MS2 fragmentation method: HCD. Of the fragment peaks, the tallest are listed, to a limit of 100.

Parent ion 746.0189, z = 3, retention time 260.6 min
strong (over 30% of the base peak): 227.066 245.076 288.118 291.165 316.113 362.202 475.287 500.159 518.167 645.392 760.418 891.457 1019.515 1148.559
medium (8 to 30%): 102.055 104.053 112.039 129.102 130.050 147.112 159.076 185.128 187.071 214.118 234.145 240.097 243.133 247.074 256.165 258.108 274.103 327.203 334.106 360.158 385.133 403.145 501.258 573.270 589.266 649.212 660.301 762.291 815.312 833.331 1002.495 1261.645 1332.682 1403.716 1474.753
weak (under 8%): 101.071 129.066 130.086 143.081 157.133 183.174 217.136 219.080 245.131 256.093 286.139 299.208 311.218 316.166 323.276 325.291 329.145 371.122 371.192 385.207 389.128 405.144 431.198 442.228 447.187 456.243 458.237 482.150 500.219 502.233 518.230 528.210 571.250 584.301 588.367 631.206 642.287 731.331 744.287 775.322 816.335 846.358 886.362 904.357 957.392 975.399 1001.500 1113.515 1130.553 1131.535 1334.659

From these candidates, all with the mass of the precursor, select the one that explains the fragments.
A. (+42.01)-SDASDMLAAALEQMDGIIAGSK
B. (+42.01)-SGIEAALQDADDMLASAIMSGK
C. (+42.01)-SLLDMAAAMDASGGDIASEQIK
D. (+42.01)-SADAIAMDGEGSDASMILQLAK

The peptide is (+42.01)-SDASDMLAAALEQMDGIIAGSK (A). Matched b and y ion counts: 24 for A, 5 for B, 3 for C and 3 for D.

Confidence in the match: almost certain
Identified fragments: 227.066 -> b(2)-H2O, 316.113 -> b(3), 760.418 -> y(8), 362.202 -> y(4), 1148.559 -> y(11), 891.457 -> y(9), 475.287 -> y(5), 645.392 -> y(7), 291.165 -> y(3), 245.076 -> b(2), 288.118 -> a(3), 1019.515 -> y(10), 518.167 -> b(5), 500.159 -> b(5)-H2O, 649.212 -> b(6), 1002.495 -> y(10)-NH3, 1261.645 -> y(12), 1332.682 -> y(13), 403.145 -> b(4), 762.291 -> b(7), 214.118 -> int AAA, 104.053 -> imm(M), 256.165 -> int LAA, 385.133 -> b(4)-H2O, 334.106 -> int SDM, 833.331 -> b(8), 327.203 -> int LAAA, 1403.716 -> y(14), 102.055 -> a(1), 185.128 -> int LA, 240.097 -> int EQ-H2O, 247.074 -> int DM, 243.133 -> int LE, 130.050 -> b(1), 159.076 -> int AS, 1474.753 -> y(15), 187.071 -> int DA, 234.145 -> y(2), 274.103 -> int DAS, 501.258 -> y(10)-H2O²⁺, 147.112 -> y(1), 129.102 -> y(1)-H2O, 258.108 -> int EQ, 360.158 -> int DML, 157.133 -> int LA-CO, 316.166 -> int MLA, 389.128 -> int DASD, 1131.535 -> y(11)-NH3, 1130.553 -> y(11)-H2O, 431.198 -> int DMLA, 143.081 -> int AA, 371.192 -> int LEQ, 1001.500 -> y(10)-H2O, 101.071 -> imm(Q), 886.362 -> b(9)-H2O, 256.093 -> int DAS-H2O, 631.206 -> b(6)-H2O, 502.233 -> int LEQM, 744.287 -> b(7)-H2O, 588.367 -> y(6), 975.399 -> b(10), 217.136 -> int ML-CO, 405.144 -> int ASDM, 286.139 -> int DGI, 442.228 -> int ALEQ, 447.187 -> int SDML, 957.392 -> b(10)-H2O, 130.086 -> y(1)-NH3, 129.066 -> int AG, 385.207 -> int AALE, 219.080 -> int DM-CO, 245.131 -> int ML